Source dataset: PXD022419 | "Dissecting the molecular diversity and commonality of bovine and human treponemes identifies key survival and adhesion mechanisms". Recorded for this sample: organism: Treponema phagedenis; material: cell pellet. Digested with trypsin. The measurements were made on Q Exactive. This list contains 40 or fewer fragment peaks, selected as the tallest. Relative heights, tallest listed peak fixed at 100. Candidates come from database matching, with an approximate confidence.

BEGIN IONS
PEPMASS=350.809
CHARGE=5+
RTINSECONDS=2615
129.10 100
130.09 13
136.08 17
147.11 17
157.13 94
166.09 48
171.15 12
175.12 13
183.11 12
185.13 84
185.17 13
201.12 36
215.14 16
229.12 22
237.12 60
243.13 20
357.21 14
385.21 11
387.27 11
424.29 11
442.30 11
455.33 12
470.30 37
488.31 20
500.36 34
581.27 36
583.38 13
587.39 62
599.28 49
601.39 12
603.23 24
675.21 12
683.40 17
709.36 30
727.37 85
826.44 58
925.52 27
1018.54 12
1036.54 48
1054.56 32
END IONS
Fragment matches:
- y1-H2O, 129.10
- y1-NH3, 130.09
- y1, 147.11
- int KVE, 357.21
- a4, 442.30
- b4, 470.30
- y5-H2O, 581.27
- b5, 583.38
- y5, 599.28
- y6-H2O, 709.36
- y6, 727.37
- y7, 826.44
- y8, 925.52
- y9-H2O, 1036.54
- y9, 1054.56
Sequence: LKVEILEVVKEEGHK, confident
Molecular formula: C79H136N20O24
Backbone bonds with an ion: 8 of 14
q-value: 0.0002
Source protein: Electron transfer flavoprotein subunit alpha (etfA, A0A0B7GWC8)
Protein positions: 193-207